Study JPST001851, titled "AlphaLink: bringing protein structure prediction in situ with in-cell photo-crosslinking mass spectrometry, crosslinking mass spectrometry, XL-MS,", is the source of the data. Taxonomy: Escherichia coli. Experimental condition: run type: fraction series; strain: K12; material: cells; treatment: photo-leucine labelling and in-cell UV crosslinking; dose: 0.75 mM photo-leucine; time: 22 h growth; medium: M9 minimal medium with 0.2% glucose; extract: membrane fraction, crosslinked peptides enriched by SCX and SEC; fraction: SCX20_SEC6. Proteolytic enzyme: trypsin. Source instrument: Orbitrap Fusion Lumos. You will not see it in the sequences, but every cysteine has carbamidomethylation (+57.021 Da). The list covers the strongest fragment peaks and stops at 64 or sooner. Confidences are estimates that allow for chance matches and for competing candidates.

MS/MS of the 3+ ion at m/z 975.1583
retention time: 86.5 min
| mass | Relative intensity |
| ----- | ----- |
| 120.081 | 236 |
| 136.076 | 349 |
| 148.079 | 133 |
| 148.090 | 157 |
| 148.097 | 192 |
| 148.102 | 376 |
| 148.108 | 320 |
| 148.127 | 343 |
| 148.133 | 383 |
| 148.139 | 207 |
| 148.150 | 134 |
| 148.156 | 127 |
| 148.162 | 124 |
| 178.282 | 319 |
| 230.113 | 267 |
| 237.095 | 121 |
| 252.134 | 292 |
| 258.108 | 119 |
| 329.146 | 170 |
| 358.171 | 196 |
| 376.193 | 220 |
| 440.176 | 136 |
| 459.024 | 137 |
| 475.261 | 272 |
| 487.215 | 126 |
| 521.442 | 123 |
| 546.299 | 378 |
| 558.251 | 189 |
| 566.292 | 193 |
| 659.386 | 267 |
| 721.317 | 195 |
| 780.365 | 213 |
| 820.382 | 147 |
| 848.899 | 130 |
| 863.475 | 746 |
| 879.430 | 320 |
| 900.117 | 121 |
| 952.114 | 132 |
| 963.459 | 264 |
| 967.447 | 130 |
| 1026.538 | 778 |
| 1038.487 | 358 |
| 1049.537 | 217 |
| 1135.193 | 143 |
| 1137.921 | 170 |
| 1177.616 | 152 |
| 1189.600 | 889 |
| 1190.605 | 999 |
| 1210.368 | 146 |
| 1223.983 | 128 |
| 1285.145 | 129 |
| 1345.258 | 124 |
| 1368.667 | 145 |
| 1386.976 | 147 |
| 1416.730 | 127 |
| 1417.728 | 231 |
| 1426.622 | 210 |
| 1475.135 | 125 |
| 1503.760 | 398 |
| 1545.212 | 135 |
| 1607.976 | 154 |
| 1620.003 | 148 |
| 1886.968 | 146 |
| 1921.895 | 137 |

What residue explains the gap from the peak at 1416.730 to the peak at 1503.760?
Here the gap is 87.030, a match for serine (S) with its residue mass of 87.032.

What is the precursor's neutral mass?
It is 2922.453 Da, since (m/z − 1.00728) × 3 gives that value.

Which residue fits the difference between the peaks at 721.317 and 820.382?
The gap is 99.065, which matches valine (V), residue mass 99.068.

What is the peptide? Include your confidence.
TQQEAYVFAPATLSNIYYGFLAVNSR (99%)

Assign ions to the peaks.
120.081,imm. F
136.076,imm. Y
230.113,b2
258.108,internal QE
329.146,internal QEA
358.171,b3
376.193,y3
475.261,y4
487.215,b4
546.299,y5
558.251,b5
659.386,y6
721.317,b6
820.382,b7
863.475,y8
967.447,b8
1026.538,y9
1038.487,b9
1189.600,y10
1190.605,y10 iso1
1416.730,y12
1503.760,y13